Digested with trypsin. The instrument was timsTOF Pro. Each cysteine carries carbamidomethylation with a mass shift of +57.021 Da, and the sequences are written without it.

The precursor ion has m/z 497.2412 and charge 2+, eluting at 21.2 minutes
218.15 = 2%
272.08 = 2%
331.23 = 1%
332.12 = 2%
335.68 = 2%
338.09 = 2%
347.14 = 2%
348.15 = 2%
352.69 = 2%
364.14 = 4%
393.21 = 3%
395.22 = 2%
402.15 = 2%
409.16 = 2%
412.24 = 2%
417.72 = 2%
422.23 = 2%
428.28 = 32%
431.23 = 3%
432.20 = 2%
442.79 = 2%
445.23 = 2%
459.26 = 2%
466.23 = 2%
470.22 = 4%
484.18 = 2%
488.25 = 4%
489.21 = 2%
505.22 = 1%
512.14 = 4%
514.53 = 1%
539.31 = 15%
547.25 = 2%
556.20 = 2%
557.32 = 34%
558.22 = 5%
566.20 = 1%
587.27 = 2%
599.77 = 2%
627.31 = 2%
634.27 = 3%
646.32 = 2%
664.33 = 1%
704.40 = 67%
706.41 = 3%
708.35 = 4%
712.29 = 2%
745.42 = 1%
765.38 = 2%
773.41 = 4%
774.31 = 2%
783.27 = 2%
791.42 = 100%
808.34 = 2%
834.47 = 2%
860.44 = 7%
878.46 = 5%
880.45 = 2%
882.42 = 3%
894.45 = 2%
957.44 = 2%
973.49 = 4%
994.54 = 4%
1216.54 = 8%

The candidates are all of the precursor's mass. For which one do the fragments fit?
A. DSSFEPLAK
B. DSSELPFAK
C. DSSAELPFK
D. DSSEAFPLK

Choice A, DSSFEPLAK. Matches (b and y ions) = 7 for A, 3 for B, 3 for C and 3 for D.

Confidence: 0.99
Peak annotations: 791.42 [y7+], 704.40 [y6+], 557.32 [y5+], 428.28 [y4+], 539.31 [y5-H2O+], 860.44 [y8-H2O+], 878.46 [y8+], 773.41 [y7-H2O+], 488.25 [precursor-H2O++], 364.14 [internal SFE], 352.69 [y6++], 272.08 [b3-H2O+], 218.15 [y2+], 331.23 [y3+], 566.20 [b5+]